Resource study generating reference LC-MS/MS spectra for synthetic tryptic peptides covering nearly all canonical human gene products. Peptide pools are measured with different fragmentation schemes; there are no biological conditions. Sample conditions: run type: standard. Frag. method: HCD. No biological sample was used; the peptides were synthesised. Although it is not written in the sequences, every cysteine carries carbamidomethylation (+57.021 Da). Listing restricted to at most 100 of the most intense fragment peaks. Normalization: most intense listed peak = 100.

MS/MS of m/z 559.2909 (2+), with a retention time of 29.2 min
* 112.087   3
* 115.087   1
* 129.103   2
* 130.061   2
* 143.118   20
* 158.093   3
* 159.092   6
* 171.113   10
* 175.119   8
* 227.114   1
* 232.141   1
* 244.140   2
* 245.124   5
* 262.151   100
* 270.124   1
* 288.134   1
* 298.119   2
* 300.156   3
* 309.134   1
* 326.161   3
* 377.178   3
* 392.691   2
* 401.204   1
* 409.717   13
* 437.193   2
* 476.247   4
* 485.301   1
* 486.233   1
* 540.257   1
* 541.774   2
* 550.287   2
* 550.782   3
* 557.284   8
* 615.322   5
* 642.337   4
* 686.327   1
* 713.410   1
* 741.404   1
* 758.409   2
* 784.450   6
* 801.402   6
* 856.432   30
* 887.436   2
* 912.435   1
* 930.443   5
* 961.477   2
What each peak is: 262.151 (y2), 856.432 (b7), 143.118 (a2), 409.717 (y6++), 171.113 (b2), 557.284 (int WRVD), 175.119 (y1), 801.402 (y6-NH3), 159.092 (immonium W), 245.124 (y2-NH3), 930.443 (y7-NH3), 615.322 (y5-NH3), 476.247 (y4), 642.337 (b5), 158.093 (y1-NH3), 112.087 (immonium R-NH3), 377.178 (y3), 300.156 (b3), 550.782 (p-NH3++), 550.287 (p-H2O++), 244.140 (y2-H2O), 713.410 (a6), 401.204 (y6-NH3++), 486.233 (b4), 741.404 (b6)
Shortlist:
  GLEWRVDSR - 99%
Calculated monoisotopic mass: 1116.5676 Da; Precursor mass error: -0.3 ppm; Cleavages seen: 7 of 8; Neutral mass: 1116.567 Da; Residues the ladder does not order: G1-L2